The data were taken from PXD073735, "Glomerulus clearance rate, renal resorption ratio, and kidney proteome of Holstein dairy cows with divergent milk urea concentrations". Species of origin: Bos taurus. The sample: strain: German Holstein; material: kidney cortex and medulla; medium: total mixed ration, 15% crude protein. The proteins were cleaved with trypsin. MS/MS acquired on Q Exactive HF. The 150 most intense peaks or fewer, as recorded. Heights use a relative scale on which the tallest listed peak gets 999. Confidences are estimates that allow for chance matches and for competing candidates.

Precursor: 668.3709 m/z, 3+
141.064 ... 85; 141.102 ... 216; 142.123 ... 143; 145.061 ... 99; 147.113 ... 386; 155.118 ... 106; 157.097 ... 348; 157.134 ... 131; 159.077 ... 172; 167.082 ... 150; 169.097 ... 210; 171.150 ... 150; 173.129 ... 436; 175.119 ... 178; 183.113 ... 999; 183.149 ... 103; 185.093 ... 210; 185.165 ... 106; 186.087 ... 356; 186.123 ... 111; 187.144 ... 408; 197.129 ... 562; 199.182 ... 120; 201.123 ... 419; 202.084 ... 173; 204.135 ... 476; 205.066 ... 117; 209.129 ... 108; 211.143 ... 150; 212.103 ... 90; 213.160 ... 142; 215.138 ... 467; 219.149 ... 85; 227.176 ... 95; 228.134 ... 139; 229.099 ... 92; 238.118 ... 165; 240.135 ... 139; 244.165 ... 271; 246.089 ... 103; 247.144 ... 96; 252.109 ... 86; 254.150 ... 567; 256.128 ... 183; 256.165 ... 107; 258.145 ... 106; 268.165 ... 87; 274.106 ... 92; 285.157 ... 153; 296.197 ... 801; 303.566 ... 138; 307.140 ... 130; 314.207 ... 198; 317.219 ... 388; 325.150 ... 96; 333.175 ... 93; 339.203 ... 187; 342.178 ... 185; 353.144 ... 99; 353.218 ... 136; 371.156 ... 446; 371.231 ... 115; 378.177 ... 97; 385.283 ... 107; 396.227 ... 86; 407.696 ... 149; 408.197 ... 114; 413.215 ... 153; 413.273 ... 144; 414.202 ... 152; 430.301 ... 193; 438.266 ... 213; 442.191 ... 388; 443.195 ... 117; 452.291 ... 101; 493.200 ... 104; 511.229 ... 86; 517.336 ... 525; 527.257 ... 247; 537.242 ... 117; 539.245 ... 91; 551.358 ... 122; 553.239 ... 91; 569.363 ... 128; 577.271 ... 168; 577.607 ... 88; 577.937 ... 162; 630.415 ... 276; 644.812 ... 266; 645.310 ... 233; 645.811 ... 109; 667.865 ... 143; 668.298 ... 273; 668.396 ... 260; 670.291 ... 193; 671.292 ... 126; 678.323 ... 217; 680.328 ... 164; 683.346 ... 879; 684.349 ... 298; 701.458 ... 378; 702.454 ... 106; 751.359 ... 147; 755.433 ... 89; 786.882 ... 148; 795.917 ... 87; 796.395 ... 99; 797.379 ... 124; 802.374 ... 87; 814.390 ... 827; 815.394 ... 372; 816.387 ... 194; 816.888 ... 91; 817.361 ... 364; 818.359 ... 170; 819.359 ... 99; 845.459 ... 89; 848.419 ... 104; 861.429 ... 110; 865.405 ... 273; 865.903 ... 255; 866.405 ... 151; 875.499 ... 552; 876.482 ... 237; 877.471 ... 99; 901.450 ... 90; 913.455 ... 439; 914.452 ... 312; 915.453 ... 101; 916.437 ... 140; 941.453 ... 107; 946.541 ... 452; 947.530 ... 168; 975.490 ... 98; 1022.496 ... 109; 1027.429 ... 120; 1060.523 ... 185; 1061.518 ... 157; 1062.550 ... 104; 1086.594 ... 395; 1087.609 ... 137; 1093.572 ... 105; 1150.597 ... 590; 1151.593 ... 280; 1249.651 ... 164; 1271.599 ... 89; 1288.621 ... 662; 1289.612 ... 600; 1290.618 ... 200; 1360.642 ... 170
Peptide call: ITVVGVGQVGM[+15.9949]AC[+71.0371]AISILGK, probability 99%
Mods: oxidation on M11 and propionamide on C13 | Formula: C87H155N23O26S2 | Mass error: -2.3 ppm | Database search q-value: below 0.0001 | Measured neutral mass: 2002.091 Da
Matched peaks: 147.113 y1, 186.123 y2-H2O, 187.144 a2, 197.129 b2-H2O, 204.135 y2, 215.138 b2, 256.165 internal VVG, 285.157 internal VGQ, 296.197 b3-H2O, 314.207 b3, 317.219 y3, 342.178 internal GVGQ, 371.231 internal SILG, 385.283 a4, 413.273 b4, 430.301 y4, 452.291 b5-H2O, 517.336 y5, 551.358 b6-H2O, 569.363 b6, 630.415 y6, 701.458 y7, 795.917 y16++, 845.459 y17++, 875.499 y8, 946.541 y9, 1086.594 y11-CH4SO, 1093.572 y10, 1150.597 y11, 1151.593 y11 iso1, 1249.651 y12